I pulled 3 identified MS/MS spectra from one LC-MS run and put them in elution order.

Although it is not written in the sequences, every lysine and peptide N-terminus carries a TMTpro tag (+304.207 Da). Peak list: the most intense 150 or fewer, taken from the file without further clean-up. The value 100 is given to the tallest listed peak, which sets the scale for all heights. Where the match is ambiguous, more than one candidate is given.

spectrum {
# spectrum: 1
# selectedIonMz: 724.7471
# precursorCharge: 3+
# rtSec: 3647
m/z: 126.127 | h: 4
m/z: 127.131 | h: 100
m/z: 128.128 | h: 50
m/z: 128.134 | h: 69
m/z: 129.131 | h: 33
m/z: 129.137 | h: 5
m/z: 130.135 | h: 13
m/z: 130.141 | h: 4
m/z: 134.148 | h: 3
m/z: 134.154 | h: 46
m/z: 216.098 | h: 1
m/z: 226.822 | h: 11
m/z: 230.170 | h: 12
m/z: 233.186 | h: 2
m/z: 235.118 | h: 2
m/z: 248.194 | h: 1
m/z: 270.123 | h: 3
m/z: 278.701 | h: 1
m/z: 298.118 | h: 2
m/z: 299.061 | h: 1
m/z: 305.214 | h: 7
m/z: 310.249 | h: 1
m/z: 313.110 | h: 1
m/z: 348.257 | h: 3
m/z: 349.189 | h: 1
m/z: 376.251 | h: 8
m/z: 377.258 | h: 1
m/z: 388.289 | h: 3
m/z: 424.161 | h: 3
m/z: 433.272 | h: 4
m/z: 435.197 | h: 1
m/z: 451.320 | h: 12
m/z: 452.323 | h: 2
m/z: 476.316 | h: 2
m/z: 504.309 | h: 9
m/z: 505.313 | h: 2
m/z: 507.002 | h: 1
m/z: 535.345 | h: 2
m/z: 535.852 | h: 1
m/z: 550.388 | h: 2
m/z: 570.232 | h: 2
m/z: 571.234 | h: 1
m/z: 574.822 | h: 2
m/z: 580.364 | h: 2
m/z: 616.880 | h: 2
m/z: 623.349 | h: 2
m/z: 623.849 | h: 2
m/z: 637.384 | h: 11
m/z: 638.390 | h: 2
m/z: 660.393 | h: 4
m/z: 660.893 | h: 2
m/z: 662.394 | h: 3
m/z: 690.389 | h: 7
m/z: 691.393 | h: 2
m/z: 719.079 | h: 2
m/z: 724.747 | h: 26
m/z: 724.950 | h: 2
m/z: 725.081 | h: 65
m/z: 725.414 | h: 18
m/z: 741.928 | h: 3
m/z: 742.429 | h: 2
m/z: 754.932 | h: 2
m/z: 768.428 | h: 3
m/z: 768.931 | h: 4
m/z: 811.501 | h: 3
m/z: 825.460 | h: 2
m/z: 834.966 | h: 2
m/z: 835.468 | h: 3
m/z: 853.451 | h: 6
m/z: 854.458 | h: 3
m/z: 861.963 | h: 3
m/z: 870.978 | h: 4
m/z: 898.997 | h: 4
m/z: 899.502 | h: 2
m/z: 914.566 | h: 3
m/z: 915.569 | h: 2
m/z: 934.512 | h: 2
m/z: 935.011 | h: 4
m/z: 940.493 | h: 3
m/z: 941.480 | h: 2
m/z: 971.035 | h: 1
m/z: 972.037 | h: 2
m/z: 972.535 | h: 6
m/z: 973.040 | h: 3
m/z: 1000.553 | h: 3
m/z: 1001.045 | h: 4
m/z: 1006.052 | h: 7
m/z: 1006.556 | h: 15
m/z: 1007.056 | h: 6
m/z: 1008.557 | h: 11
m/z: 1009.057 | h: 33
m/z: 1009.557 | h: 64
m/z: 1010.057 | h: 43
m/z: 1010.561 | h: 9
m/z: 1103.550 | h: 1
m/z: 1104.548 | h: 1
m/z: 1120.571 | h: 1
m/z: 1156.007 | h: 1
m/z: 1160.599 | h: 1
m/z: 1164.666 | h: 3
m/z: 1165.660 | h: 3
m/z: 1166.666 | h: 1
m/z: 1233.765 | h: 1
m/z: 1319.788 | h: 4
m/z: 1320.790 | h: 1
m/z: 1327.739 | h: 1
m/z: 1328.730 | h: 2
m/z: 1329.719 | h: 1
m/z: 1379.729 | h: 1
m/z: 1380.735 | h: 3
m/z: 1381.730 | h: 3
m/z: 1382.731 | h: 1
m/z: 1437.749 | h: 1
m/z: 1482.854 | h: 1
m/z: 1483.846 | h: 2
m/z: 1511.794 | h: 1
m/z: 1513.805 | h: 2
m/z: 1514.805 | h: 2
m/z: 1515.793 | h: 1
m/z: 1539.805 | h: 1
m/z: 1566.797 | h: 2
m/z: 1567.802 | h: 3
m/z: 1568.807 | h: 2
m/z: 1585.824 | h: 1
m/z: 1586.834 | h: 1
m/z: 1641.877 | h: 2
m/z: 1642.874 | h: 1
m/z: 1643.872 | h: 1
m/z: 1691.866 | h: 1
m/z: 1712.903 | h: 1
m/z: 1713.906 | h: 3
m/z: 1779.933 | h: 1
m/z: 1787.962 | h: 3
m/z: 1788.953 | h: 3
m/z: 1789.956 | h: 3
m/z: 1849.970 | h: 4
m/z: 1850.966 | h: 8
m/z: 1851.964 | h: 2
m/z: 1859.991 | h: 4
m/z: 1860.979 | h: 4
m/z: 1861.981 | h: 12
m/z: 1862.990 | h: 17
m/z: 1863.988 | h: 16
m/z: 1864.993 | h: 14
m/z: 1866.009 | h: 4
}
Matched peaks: 451.320 y1, 580.364 y2, 637.384 y3, 535.345 y4++, 616.880 y5++, 1319.788 y6, 660.393 y6++, 1482.854 y7, 741.928 y7++, 834.966 y8++, 898.997 y10++, 376.251 b1, 433.272 b2, 504.309 b3, 690.389 b4, 853.451 b5, 940.493 b6, 1103.550 b7, 768.428 b8++, 861.963 y9-NH3++, 348.257 a1, 476.316 a3, 662.394 a4, 825.460 a5, 719.079 parent-NH3+++, 724.747 parent+++, 305.214 tag ion, 126.127 reporter ion, 127.131 reporter ion, 128.128 reporter ion, 128.134 reporter ion, 129.131 reporter ion, 129.137 reporter ion, 130.135 reporter ion, 130.141 reporter ion, 134.148 reporter ion, 134.154 reporter ion, 377.258 b1 M+1, 452.323 y1 M+1, 505.313 b3 M+1, 535.852 y4++ M+1, 638.390 y3 M+1, 660.893 y6++ M+1, 691.393 b4 M+1, 725.081 parent+++ M+1, 725.414 parent+++ M+2, 742.429 y7++ M+1, 768.931 b8++ M+1, 835.468 y8++ M+1, 854.458 b5 M+1, 899.502 y10++ M+1, 1104.548 b7 M+1, 1320.790 y6 M+1, 1483.846 y7 M+1
Possible sequences: {"AGAWYSYKGEK": "99%"}
Elemental formula: C83[13C]21H157N17[15N]6O26 | Intensity explained: 57% | Observed mass: 2171.219 Da

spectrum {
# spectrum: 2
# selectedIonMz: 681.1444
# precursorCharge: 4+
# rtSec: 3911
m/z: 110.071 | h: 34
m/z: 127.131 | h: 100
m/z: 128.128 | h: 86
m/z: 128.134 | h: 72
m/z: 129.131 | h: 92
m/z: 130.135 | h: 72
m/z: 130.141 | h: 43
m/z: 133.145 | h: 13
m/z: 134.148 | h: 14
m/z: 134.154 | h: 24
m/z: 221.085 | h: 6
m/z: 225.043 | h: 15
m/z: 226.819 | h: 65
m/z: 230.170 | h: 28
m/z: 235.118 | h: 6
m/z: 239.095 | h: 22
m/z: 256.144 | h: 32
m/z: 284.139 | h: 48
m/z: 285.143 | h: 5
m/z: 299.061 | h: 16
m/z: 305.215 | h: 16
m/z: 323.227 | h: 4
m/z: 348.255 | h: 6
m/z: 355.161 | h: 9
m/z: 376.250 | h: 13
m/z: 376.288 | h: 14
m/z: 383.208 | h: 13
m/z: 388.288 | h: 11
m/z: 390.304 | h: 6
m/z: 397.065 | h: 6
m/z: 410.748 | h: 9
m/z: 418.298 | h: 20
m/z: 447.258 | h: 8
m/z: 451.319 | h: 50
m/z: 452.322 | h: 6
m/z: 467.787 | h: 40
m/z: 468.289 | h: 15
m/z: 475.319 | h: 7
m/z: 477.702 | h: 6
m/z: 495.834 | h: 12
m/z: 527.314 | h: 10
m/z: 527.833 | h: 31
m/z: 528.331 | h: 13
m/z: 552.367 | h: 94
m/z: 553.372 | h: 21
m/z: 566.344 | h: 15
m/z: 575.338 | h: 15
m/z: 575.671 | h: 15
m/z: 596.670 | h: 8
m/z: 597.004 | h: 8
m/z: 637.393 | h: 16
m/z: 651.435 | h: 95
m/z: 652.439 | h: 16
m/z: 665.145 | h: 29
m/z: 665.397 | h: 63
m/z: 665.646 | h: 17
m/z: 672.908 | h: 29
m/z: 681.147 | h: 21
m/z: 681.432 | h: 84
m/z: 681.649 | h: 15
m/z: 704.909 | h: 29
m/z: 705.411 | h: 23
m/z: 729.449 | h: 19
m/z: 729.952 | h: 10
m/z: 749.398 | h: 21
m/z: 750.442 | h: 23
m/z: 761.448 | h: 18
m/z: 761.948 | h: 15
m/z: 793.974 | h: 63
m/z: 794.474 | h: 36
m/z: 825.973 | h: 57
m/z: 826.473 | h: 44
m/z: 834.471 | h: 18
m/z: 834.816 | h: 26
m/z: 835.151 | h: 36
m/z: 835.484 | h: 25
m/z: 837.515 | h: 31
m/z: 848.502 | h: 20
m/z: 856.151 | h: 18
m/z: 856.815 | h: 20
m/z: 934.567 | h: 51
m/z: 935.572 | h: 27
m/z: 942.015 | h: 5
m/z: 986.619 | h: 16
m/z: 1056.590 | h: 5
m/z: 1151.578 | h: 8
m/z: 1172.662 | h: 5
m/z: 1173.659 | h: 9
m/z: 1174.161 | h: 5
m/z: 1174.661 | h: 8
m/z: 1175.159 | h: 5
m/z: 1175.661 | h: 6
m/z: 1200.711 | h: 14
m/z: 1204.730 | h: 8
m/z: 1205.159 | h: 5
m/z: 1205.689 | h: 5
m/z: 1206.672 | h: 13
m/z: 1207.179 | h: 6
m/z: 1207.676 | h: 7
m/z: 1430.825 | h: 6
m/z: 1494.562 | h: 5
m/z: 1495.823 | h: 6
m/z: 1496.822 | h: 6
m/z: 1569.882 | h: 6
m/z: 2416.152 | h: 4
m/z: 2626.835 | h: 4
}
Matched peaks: 451.319 y1, 552.367 y2, 651.435 y3, 837.515 y4, 934.567 y5, 467.787 y5++, 418.298 b1, 475.319 b2, 527.833 b4++, 704.909 b8++, 761.448 b9++, 825.973 b10++, 596.670 b11+++, 410.748 y4-NH3++, 527.314 y6-H2O++, 1495.823 y10-H2O, 390.304 a1, 665.145 parent-CH4SO++++, 681.147 parent++++, 235.118 internal HP, 256.144 internal PW-CO, 284.139 internal PW, 355.161 internal PGEA, 383.208 internal PWV, 110.071 imm H, 305.215 tag ion, 127.131 reporter ion, 128.128 reporter ion, 128.134 reporter ion, 129.131 reporter ion, 130.135 reporter ion, 130.141 reporter ion, 133.145 reporter ion, 134.148 reporter ion, 134.154 reporter ion, 285.143 internal PW M+1, 452.322 y1 M+1, 468.289 y5++ M+1, 528.331 b4++ M+1, 553.372 y2 M+1, 597.004 b11+++ M+1, 652.439 y3 M+1, 665.397 parent-CH4SO++++ M+1, 665.646 parent-CH4SO++++ M+2, 705.411 b8++ M+1, 761.948 b9++ M+1, 826.473 b10++ M+1, 935.572 y5 M+1, 1496.822 y10-H2O M+1
Possible sequences: {"LGM(ox)KPGEAIEHPWVTK": "99%"}
Elemental formula: C106[13C]21H204N24[15N]6O32S | Intensity explained: 63% | Observed mass: 2720.548 Da

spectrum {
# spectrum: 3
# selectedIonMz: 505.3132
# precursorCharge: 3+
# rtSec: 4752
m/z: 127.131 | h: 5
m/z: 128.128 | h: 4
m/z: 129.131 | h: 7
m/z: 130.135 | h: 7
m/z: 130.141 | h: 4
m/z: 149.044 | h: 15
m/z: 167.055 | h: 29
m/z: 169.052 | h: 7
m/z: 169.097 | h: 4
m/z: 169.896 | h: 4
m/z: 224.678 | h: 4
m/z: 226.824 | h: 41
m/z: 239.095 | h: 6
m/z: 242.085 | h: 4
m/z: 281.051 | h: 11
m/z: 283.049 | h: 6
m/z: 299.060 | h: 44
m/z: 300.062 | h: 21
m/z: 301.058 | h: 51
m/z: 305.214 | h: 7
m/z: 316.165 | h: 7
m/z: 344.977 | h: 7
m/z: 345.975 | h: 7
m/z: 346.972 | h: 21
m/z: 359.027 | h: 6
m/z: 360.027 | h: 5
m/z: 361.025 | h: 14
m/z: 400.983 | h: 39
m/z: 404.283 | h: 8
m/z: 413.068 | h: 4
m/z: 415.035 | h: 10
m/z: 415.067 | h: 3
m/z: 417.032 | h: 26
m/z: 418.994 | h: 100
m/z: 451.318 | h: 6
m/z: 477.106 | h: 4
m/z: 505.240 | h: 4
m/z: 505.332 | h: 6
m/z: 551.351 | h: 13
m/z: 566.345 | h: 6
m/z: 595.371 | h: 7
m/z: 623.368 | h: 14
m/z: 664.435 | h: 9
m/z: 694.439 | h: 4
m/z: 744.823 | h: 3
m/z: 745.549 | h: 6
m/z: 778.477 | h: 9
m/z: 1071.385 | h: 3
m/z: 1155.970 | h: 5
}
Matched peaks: 451.318 y1, 566.345 y2, 623.368 y3, 404.283 b1, 551.351 b2, 664.435 b3, 778.477 b4, 305.214 tag ion, 127.131 reporter ion, 128.128 reporter ion, 129.131 reporter ion, 130.135 reporter ion, 130.141 reporter ion
Possible sequences: {"VFLNIGDK": "90%"}
Elemental formula: C58[13C]14H118N12[15N]4O18 | Intensity explained: 16% | Observed mass: 1512.918 Da

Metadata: Proteolysis: trypsin. The spectra were recorded on Orbitrap Fusion Lumos.